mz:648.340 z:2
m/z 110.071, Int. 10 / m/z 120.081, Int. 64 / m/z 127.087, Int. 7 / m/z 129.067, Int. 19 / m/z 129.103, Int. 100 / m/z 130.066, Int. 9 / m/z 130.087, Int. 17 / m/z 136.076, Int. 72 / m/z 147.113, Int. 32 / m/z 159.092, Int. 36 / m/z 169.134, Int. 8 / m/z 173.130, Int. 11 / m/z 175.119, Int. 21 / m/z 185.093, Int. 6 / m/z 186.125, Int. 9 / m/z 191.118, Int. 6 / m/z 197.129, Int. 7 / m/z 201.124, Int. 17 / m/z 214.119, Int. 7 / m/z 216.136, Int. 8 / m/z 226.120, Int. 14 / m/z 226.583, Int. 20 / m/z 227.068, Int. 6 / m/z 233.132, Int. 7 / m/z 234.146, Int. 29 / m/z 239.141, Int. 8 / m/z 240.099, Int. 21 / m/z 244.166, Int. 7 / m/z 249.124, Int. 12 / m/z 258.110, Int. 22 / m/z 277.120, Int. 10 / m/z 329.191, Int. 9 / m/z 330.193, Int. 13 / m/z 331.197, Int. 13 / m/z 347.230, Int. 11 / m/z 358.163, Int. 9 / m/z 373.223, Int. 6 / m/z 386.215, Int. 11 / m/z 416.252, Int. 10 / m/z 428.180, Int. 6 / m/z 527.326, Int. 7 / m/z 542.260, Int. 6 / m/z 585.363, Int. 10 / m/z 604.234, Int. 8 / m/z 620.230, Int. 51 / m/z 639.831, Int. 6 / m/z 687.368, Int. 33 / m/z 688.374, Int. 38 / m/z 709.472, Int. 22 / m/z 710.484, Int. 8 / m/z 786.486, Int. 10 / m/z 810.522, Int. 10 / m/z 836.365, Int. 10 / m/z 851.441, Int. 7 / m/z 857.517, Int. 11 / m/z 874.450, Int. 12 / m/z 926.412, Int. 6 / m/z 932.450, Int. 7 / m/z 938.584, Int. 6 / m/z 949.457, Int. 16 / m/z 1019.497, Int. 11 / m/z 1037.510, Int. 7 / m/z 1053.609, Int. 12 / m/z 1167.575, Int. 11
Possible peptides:
* KNAMDEFLISK	confident, 99%
Calculated monoisotopic mass: 1294.6591 Da
Measured neutral mass: 1294.665 Da
Ion assignments:
129.103 y1-H2O+
120.081 Imm-F
147.113 y1+
234.146 y2+
130.087 y1-NH3+
949.457 b8+
226.120 b2-NH3+
347.230 y3+
1167.575 y10+
836.365 b7+
216.136 y2-H2O+
639.831 p-NH3++

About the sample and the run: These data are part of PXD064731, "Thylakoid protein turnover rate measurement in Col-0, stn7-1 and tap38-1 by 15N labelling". Species: Arabidopsis thaliana. Recorded for this sample: strain: Col-0; genotype: wild type; treatment: 15N metabolic labelling. Protein digestion was performed with trypsin. Spectra from Orbitrap Exploris 240, fragmentation method HCD.